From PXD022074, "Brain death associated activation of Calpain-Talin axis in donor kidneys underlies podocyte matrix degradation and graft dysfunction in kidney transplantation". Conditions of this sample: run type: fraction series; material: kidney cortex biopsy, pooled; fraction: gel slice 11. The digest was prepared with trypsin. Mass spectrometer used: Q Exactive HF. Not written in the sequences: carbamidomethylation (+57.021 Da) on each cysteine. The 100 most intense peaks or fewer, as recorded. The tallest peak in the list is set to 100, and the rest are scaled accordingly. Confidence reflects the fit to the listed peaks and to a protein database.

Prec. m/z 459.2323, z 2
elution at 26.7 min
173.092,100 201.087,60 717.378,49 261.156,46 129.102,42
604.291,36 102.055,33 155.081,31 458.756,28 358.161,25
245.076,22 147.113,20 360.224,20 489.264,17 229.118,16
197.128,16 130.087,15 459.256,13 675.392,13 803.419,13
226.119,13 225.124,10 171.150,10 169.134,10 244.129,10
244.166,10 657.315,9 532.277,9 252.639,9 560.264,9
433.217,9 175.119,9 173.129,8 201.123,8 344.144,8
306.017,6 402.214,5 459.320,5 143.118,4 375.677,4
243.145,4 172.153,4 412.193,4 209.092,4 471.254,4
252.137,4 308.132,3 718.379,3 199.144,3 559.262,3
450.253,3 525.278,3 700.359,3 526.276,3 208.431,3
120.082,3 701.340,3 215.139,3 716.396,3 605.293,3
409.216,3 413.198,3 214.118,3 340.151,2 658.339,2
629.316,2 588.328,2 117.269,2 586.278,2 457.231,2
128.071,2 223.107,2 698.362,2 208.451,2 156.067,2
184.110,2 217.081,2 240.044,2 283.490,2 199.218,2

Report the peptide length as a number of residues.
Its length is 8 residues.

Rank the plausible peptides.
#1 AELDEVNK	99%

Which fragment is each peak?
m/z 147.113: y1
m/z 261.156: y2
m/z 360.224: y3
m/z 489.264: y4
m/z 604.291: y5
m/z 717.378: y6
m/z 201.087: b2
m/z 657.315: b6
m/z 129.102: y1-H2O
m/z 130.087: y1-NH3
m/z 243.145: y2-H2O
m/z 244.129: y2-NH3
m/z 471.254: y4-H2O
m/z 586.278: y5-H2O
m/z 173.092: a2
m/z 629.316: a6
m/z 201.123: int. LD-CO
m/z 214.118: int. VN
m/z 217.081: int. DE-CO
m/z 229.118: int. LD
m/z 245.076: int. DE
m/z 340.151: int. ELD-H2O
m/z 344.144: int. DEV
m/z 358.161: int. ELD
m/z 457.231: int. LDEV
m/z 102.055: immonium E
m/z 605.293: y5+i
m/z 718.379: y6+i

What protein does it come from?
Lamin-B2 (LMNB2, Q03252), residues 126 to 133.

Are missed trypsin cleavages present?
It has none.

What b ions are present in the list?
b2 and b6.